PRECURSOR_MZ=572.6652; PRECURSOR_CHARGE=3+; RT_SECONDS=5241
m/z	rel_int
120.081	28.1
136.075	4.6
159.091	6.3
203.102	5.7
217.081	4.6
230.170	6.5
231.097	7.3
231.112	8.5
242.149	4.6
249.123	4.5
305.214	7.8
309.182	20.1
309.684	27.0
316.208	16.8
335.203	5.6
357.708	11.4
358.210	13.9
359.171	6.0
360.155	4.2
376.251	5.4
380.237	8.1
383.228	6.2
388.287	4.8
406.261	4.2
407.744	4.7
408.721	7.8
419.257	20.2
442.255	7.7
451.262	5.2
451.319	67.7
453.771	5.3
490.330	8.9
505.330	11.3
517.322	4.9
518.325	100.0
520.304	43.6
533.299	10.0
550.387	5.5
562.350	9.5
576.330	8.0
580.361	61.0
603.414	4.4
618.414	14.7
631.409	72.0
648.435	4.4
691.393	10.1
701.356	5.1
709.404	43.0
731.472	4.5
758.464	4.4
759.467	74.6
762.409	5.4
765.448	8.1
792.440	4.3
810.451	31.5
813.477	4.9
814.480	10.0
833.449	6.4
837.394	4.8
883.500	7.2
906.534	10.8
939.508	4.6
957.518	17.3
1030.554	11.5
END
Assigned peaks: {"y(1) +K[+304.2071]": 451.32, "y(2) +E": 580.36, "y(3) +E": 709.40, "y(4) +T": 810.45, "y(5) +F": 957.52, "b(1) +[+304.2071]-N": 419.26, "b(2) +V": 518.33, "b(3) +L": 631.41, "b(4) +Q": 759.47, "b(5) +F": 906.53, "y(2)-H2O": 562.35, "y(3)-H2O": 691.39, "y(4)-H2O": 792.44, "y(5)-H2O": 939.51, "a(2)": 490.33, "a(3)": 603.41, "a(4)": 731.47, "internal-TE-CO": 203.10, "internal-TE": 231.10, "internal-FT-H2O": 231.11, "internal-LQ": 242.15, "internal-FT": 249.12, "imm. F": 120.08, "whole tag": 305.21}
ID: [+304.2071]-NVLQFTEEK[+304.2071] 99%
Mods: a TMTpro tag on the N-terminus and a TMTpro tag on K9 | Backbone bonds with an ion: 8 of 8 | Protein match: Chromosome alignment-maintaining phosphoprotein 1 (CHAMP1, Q96JM3) | Location: 681-689 | Precursor neutral mass: 1714.974 Da | Residues whose order the peaks leave open: none

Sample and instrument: The analysed material came from Homo sapiens. The study asks how threonine and the tRNA t6A-modifying enzyme YRDC support elevated translation in glioblastoma stem cells. Proteomes of patient-derived glioblastoma stem cells grown in control or threonine-altered medium were compared using multiplexed TMTpro labelling. The sample: strain: GSC456; material: glioblastoma stem cells; health: glioblastoma; fraction: 04. Peptides were generated by digestion with trypsin. For these measurements the instrument was Orbitrap Fusion Lumos and fragmentation was done by HCD.